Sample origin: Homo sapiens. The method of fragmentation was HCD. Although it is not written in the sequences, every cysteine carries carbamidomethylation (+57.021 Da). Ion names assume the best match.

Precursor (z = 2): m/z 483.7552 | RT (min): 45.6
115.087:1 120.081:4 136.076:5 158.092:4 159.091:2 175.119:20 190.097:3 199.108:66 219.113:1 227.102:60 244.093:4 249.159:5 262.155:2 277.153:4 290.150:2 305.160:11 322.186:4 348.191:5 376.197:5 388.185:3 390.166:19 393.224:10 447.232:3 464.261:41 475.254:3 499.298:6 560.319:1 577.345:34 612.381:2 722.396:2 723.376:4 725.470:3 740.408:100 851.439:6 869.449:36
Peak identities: [(175.119, "y1+ +R"), (322.186, "y2+ +F"), (393.224, "y3+ +A"), (464.261, "y4+ +A"), (577.345, "y5+ +L"), (740.408, "y6+ +Y"), (869.449, "y7+ +E"), (227.102, "b2+ +PE"), (390.166, "b3+ +Y"), (158.092, "y1-NH3+"), (305.160, "y2-NH3+"), (376.197, "y3-NH3+"), (447.232, "y4-NH3+"), (560.319, "y5-NH3+"), (723.376, "y6-NH3+"), (851.439, "y7-H2O+"), (199.108, "a2+"), (219.113, "internal AF"), (249.159, "internal YL-CO"), (277.153, "internal YL"), (290.150, "internal AAF"), (348.191, "internal YLA"), (120.081, "F immonium"), (136.076, "Y immonium")]
Candidate peptides:
1) PEYLAAFR, probability 0.99
PTMs: none; Elemental formula: C46H67N11O12; Calculated mass: 965.4971 Da; Precursor mass error: -1.3 ppm; Share of listed intensity explained: 94%; Bonds covered: 7 of 7